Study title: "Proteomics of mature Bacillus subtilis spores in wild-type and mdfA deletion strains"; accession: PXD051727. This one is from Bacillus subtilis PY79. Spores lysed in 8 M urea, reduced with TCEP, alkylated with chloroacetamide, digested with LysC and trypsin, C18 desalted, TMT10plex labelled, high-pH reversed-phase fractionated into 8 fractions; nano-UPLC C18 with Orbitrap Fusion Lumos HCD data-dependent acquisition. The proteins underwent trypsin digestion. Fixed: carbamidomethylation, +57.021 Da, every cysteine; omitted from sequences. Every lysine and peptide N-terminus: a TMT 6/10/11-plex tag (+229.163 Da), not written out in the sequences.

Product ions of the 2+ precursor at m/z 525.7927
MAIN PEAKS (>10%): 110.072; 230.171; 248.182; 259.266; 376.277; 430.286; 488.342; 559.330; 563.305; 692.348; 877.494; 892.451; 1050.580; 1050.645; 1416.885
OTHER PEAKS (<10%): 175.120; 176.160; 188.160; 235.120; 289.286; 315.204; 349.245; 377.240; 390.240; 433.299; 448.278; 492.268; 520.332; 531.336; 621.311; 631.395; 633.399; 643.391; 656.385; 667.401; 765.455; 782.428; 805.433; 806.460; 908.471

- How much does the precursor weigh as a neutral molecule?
  It is 1049.571 Da, since (m/z − 1.00728) × 2 gives that value.

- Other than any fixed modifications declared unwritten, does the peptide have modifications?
  No, none.

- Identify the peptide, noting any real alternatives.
  FDEAIAR, secure

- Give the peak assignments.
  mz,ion
230.17,intact tag
1050.58,prec
692.35,b4
175.12,y1
621.31,b3
377.24,b1
349.25,a1
492.27,b2
805.43,b5

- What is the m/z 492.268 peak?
  Identity of m/z 492.268: b2 - the first 2 residues (FD), charge 1+.